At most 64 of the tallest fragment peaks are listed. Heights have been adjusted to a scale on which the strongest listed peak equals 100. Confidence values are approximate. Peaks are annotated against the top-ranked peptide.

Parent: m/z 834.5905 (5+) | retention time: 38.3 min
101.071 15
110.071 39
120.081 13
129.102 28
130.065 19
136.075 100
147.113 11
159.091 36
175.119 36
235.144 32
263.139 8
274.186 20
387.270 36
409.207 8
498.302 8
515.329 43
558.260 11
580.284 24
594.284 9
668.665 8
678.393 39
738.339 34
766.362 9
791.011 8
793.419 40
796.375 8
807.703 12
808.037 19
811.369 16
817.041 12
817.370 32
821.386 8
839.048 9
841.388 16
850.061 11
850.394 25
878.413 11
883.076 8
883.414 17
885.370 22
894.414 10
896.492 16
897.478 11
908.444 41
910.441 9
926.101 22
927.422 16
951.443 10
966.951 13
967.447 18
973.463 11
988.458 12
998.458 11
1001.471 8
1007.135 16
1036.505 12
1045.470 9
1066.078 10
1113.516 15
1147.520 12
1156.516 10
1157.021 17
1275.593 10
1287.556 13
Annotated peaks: 101.071 -> immonium Q; 110.071 -> immonium H; 136.075 -> immonium Y; 159.091 -> immonium W; 175.119 -> y1; 235.144 -> a2; 263.139 -> b2; 274.186 -> y2; 387.270 -> y3; 498.302 -> y4-NH3; 515.329 -> y4; 678.393 -> y5; 793.419 -> y6; 817.041 -> b19 3+; 817.370 -> b19 3+ iso1; 850.061 -> b20 3+; 850.394 -> b20 3+ iso1; 883.076 -> b21 3+; 883.414 -> b21 3+ iso1; 908.444 -> y7; 926.101 -> b22 3+; 966.951 -> b15 2+; 967.447 -> b15 2+ iso1; 1007.135 -> b24 3+; 1036.505 -> y8; 1147.520 -> b18-H2O 2+; 1156.516 -> b18 2+; 1157.021 -> b18 2+ iso1
Peptide matches:
#1 VYTDVNTHRPREYWDYESHVVEWGNQDDYQLVR (very high, 99%)
Chemical formula: C186H262N52O59
Calculated mass: 4167.9100 Da
Precursor mass error: +1.5 ppm
Share of listed intensity explained: 60%
Bond coverage: 16 of 32
Neutral mass: 4167.916 Da
Order not fixed by the main ion series: V1-Y2, T3-D15, Y16-S18, W23-G24

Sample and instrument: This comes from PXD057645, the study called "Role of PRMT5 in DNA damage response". Biological source: Homo sapiens. The study examines PRMT5, a symmetric arginine dimethyltransferase, and its interacting nuclear and mitochondrial proteins in human cells, and evaluates arginine methylation of these partners. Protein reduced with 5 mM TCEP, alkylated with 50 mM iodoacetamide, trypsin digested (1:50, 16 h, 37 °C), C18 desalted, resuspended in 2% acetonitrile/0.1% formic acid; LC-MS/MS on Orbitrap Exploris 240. The sample was digested using trypsin. Instrument and fragmentation method: Orbitrap Exploris 240, HCD.